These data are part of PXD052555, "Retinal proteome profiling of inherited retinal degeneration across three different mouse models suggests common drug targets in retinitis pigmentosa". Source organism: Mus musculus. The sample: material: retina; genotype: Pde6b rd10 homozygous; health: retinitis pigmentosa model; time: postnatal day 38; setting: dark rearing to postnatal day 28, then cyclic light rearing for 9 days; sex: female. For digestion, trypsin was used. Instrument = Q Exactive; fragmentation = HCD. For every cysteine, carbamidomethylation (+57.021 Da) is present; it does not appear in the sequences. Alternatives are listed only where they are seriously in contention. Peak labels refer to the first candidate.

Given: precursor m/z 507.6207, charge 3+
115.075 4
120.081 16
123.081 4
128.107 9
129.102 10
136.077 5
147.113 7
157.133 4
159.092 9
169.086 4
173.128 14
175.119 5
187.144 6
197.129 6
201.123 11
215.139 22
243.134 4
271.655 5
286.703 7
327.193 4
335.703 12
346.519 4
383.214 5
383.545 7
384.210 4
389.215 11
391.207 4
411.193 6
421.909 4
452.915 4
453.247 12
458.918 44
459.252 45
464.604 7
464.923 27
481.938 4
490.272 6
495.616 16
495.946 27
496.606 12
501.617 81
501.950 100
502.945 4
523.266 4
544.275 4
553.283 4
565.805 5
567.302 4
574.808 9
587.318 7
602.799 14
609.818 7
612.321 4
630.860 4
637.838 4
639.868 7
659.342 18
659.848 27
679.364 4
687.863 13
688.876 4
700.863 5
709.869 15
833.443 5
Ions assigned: no assignments
Possible sequences: none found